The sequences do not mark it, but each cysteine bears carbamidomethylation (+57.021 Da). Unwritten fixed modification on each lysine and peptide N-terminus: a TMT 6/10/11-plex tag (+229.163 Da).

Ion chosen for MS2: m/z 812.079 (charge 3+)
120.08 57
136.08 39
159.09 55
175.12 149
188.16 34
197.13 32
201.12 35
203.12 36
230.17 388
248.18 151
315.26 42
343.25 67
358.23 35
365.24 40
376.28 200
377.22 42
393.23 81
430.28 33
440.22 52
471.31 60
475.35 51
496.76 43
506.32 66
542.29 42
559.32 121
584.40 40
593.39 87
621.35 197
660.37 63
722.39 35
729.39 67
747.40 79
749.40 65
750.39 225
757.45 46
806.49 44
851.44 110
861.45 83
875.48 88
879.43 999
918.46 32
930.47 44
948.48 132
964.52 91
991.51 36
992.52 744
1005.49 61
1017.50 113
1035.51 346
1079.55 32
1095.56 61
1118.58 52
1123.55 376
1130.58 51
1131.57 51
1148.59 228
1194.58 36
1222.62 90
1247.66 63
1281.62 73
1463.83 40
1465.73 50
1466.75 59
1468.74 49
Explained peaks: 175.12 -> y1 +R; 377.22 -> y3 +TT; 393.23 -> b1 +Y; 506.32 -> b2 +L; 621.35 -> b3 +D; 750.39 -> b4 +E; 879.43 -> b5 +E; 992.52 -> b6 +L; 1123.55 -> b7 +M; 1222.62 -> b8 +V; 559.32 -> y5-H2O; 660.37 -> y6-CH4SO; 747.40 -> y7-CH4SO; 861.45 -> y8-CH4SO; 948.48 -> y9-CH4SO; 1035.51 -> y10-CH4SO; 1148.59 -> y11-CH4SO; 1194.58 -> y11-H2O; 1247.66 -> y12-CH4SO; 365.24 -> a1; 722.39 -> a4; 851.44 -> a5; 964.52 -> a6; 1095.56 -> a7; 201.12 -> int LS; 136.08 -> imm(Y); 230.17 -> intact tag
Proposed peptide: YLDEELMVLSSNSM(ox)SLTTR (confidence 90%)
Modified residues: oxidation on M14; Theoretical neutral mass: 2433.1970 Da; Share of listed intensity explained: 69%; Bond coverage: 10 of 18; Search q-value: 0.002; Protein: LIM domain only protein 7 (LMO7, Q8WWI1); Location: 1274-1292; Organism: Homo sapiens; Measured neutral mass: 2433.215 Da; Residues whose order the peaks leave open: L9-L16

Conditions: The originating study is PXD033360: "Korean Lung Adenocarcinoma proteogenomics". Sample: Homo sapiens. The sample: material: lung tissue; clinical group: never-smoker lung adenocarcinoma without EGFR or ALK alteration; extract: tryptic peptides, high-pH reversed-phase fraction, global proteome; fraction: 17. Enzymatic digestion was performed using trypsin. Acquisition details: instrument Q Exactive, fragmentation HCD.